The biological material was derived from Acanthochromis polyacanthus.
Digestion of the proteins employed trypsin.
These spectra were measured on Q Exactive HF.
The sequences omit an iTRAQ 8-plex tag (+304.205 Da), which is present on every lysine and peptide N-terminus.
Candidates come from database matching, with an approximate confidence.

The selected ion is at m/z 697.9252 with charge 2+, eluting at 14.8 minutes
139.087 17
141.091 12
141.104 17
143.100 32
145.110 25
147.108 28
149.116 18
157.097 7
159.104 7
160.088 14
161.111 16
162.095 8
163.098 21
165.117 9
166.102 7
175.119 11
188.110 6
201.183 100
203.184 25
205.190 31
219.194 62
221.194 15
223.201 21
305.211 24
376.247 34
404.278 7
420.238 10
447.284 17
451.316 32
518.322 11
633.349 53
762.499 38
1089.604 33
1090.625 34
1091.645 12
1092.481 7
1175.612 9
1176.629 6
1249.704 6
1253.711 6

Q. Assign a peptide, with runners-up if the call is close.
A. AAADPTLK
Probability: 99%

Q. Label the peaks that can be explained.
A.
- 633.349: b4
- 762.499: y4
- 376.247: b1
- 451.316: y1
- 305.211: whole tag
- 447.284: b2
- 518.322: b3

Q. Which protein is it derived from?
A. Scaffold attachment factor B (A0A3Q1H1Z1), residues 318 to 325.

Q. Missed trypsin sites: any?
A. No site was missed.